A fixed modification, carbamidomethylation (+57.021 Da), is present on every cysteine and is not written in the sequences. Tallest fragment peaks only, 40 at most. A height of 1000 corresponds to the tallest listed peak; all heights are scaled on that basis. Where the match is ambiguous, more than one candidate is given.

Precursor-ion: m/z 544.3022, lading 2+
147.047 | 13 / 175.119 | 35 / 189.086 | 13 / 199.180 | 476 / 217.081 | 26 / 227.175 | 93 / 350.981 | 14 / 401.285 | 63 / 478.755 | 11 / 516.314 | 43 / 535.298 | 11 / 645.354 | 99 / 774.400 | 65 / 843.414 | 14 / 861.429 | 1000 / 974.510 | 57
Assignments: {"175.12": "y1+", "401.29": "y3+", "516.31": "y4+", "645.35": "y5+", "774.40": "y6+", "861.43": "y7+", "974.51": "y8+", "227.18": "b2+", "843.41": "y7-H2O+", "478.76": "y8-H2O++", "199.18": "a2+", "535.30": "parent-H2O++", "189.09": "SE-CO internal", "217.08": "SE internal"}
Interpretation: LISEEDLLR
Est. probability: 99%
Could also be: none found
Modified residues: none
Explained intensity: 99%
From protein: Myc proto-oncogene protein (MYC, P01106)
Protein positions: 428-436
Species: Homo sapiens
Precursor neutral mass: 1086.590 Da

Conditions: Sample source (organism): Homo sapiens. The protease used was trypsin. The fragments were produced by HCD.